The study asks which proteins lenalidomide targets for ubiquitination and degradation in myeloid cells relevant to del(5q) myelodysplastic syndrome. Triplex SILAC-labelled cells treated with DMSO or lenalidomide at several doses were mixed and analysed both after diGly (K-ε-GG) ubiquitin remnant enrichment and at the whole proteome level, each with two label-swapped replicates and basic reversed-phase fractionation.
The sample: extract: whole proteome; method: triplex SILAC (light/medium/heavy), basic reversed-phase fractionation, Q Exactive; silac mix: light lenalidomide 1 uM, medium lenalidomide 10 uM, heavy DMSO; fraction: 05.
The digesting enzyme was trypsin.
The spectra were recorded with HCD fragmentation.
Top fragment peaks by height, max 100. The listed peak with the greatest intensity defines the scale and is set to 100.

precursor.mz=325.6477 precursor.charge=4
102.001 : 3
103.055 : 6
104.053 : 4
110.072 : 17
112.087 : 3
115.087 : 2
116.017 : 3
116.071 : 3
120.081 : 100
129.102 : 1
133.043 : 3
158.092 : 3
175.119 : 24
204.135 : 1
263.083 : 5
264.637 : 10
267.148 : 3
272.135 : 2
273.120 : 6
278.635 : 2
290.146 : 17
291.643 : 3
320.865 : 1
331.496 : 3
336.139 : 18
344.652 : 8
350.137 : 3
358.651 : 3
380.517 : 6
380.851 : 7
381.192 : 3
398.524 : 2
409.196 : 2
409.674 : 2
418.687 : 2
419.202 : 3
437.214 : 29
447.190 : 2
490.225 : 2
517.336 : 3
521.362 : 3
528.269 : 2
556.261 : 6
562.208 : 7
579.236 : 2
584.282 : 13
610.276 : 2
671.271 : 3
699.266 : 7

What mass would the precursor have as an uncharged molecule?
The value is 1298.562 Da, the product of (m/z − 1.00728) and 4.

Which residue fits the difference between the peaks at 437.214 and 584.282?
They sit 147.068 apart, and that matches phenylalanine (F) (residue mass 147.068).

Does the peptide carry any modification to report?
Yes. Reportable: carbamidomethylation on C1.

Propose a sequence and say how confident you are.
C[Carbamidomethyl]FRDHFFDR
Confidence in the match: high

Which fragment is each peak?
120.081 = immonium F | 437.214 = y3 | 175.119 = y1 | 110.072 = immonium H | 290.146 = y2 | 584.282 = y4 | 699.266 = b5-NH3 | 380.851 = y8³⁺ isotope | 562.208 = b4-NH3 | 380.517 = y8³⁺ | 556.261 = int(FRDH) | 273.120 = y2-NH3 | 158.092 = y1-NH3 | 350.137 = b5-NH3²⁺ | 419.202 = y3-H2O | 358.651 = b5²⁺ | 112.087 = immonium R-NH3 | 133.043 = a1 | 331.496 = y7³⁺ | 579.236 = b4 | 409.196 = int(RDH) | 272.135 = y2-H2O | 418.687 = y6²⁺

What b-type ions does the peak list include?
b4 and b5.

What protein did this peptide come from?
Asparagine--tRNA ligase, cytoplasmic (NARS1, O43776), residues 255 to 263.

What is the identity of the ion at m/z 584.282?
The peak at m/z 584.282 comes from y4, that is, the last 4 residues (FFDR), charge 1+.

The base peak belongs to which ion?
The peak at m/z 120.081 is assigned to immonium F, which represents the immonium ion of phenylalanine.